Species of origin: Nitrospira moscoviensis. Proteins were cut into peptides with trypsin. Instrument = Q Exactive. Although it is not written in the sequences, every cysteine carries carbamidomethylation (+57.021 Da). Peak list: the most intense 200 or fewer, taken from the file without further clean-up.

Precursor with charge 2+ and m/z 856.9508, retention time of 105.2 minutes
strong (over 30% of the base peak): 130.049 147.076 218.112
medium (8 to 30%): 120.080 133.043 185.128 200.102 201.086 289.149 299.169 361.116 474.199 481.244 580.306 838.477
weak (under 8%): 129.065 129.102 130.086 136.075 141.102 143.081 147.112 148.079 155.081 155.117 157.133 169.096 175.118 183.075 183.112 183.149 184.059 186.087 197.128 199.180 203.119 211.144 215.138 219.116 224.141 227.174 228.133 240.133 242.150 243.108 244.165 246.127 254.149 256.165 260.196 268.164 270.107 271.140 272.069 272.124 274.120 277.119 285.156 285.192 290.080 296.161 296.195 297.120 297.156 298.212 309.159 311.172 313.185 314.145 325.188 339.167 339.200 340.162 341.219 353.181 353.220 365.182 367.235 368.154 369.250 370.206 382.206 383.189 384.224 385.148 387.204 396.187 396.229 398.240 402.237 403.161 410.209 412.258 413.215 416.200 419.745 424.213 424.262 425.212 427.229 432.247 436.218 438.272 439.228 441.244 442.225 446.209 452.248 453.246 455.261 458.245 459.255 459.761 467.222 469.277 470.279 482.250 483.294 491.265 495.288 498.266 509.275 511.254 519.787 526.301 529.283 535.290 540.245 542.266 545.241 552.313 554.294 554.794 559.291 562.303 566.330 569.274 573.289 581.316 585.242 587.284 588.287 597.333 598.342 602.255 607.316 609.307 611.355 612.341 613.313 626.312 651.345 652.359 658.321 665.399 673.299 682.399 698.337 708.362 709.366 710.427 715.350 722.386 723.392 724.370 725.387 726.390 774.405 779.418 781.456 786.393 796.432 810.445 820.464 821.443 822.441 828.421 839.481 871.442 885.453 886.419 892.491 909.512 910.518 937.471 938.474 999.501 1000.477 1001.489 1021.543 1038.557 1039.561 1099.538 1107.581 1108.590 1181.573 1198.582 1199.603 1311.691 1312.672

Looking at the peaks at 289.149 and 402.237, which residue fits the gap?
The spacing comes out at 113.088. That corresponds to leucine or isoleucine (L/I), residue mass 113.084.

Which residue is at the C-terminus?
Residue: glutamine (Q).

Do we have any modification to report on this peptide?
No, there is none to report.

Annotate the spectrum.
m/z 147.076: y1 +Q
m/z 218.112: y2 +A
m/z 289.149: y3 +A
m/z 402.237: y4 +I
m/z 129.065: b2 +GA
m/z 200.102: b3 +A
m/z 313.185: b4 +L
m/z 427.229: b5 +N
m/z 498.266: b6 +A
m/z 597.333: b7 +V
m/z 725.387: b8 +Q
m/z 838.477: b9 +I
m/z 909.512: b10 +A
m/z 1038.557: b11 +E
m/z 1198.582: b12 +C
m/z 130.049: y1-NH3
m/z 201.086: y2-NH3
m/z 271.140: y3-H2O
m/z 272.124: y3-NH3
m/z 384.224: y4-H2O
m/z 658.321: y6-NH3
m/z 1099.538: y10-NH3
m/z 481.244: b6-NH3
m/z 580.306: b7-NH3
m/z 708.362: b8-NH3
m/z 820.464: b9-H2O
m/z 821.443: b9-NH3
m/z 892.491: b10-NH3
m/z 285.192: a4
m/z 143.081: int AA
m/z 157.133: int AL-CO
m/z 185.128: int AL
m/z 186.087: int NA
m/z 199.180: int LI-CO
m/z 227.174: int LI
m/z 228.133: int LN
m/z 242.150: int QI
m/z 246.127: int CL-CO
m/z 256.165: int AAL
m/z 272.069: int EC-H2O
m/z 274.120: int CL
m/z 285.156: int NAV
m/z 290.080: int EC
m/z 298.212: int LIA
m/z 299.169: int ALN
m/z 341.219: int VQI
m/z 361.116: int AEC
m/z 369.250: int LIAA
m/z 370.206: int AALN
m/z 387.204: int CLI
m/z 398.240: int LNAV
m/z 403.161: int ECL
m/z 413.215: int NAVQ
m/z 442.225: int QIAE
m/z 458.245: int CLIA
m/z 474.199: int IAEC
m/z 133.043: imm(C(cam))
m/z 148.079: y1 13C
m/z 219.116: y2 13C
m/z 482.250: b6-NH3 13C
m/z 598.342: b7 13C
m/z 709.366: b8-NH3 13C
m/z 726.390: b8 13C
m/z 822.441: b9-NH3 13C
m/z 839.481: b9 13C
m/z 910.518: b10 13C
m/z 1039.561: b11 13C

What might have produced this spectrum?
GAALNAVQIAECLIAAQ, probability 99%

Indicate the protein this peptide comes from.
Aspartate-semialdehyde dehydrogenase (asd, A0A0K2G9M1), residues 325 to 341.

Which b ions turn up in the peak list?
b2, b3, b4, b5, b6, b7, b8, b9, b10, b11 and b12.